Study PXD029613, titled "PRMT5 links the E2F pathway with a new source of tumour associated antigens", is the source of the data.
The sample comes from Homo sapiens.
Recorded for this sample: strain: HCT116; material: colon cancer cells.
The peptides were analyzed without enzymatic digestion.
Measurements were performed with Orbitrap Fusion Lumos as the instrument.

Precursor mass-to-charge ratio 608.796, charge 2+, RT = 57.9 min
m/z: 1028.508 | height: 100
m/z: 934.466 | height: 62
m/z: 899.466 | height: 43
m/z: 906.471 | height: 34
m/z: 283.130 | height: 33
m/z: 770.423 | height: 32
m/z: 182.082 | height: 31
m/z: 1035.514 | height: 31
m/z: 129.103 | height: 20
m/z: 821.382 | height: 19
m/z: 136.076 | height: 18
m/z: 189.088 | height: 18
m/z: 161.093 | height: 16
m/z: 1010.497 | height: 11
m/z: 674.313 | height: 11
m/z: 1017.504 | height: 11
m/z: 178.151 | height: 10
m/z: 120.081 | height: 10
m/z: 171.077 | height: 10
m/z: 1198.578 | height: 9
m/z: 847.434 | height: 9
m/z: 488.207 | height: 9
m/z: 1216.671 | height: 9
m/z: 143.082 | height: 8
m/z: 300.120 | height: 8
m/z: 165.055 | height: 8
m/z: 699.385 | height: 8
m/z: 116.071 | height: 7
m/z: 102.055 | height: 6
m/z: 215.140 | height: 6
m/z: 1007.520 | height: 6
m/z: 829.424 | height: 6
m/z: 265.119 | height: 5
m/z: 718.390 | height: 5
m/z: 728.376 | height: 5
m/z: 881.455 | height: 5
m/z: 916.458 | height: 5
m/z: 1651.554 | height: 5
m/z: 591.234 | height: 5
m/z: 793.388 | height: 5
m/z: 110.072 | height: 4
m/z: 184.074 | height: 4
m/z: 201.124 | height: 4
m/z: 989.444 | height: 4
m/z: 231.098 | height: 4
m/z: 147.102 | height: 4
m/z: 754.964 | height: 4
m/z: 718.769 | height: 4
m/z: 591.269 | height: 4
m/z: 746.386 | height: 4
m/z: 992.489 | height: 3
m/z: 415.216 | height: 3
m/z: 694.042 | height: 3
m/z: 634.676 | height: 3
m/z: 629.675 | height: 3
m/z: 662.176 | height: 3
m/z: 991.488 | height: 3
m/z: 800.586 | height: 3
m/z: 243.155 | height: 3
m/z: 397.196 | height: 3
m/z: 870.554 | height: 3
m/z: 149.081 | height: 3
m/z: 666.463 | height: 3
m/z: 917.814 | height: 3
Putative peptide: STEEARFLTY (0.99)
Mods: none | Chemical formula: C54H81N13O19 | Theoretical neutral mass: 1215.5772 Da | Intensity explained: 74% | Source protein: Baculoviral IAP repeat-containing protein 2 (BIRC2, Q13490) | Position in protein: 182-191
Assigned peaks:
y1+: 182.082
y2+: 283.130
y5+: 699.385
y6+: 770.423
y7+: 899.466
y8+: 1028.508
b2+: 189.088
b6+: 674.313
b7+: 821.382
b8+: 934.466
b9+: 1035.514
y2-H2O+: 265.119
y7-H2O+: 881.455
y8-H2O+: 1010.497
b2-H2O+: 171.077
b3-H2O+: 300.120
b8-H2O+: 916.458
b9-H2O+: 1017.504
a2+: 161.093
a7+: 793.388
a8+: 906.471
a9+: 1007.520
int(LT): 215.140
int(TE): 231.098
immonium E: 102.055
immonium F: 120.081
immonium Y: 136.076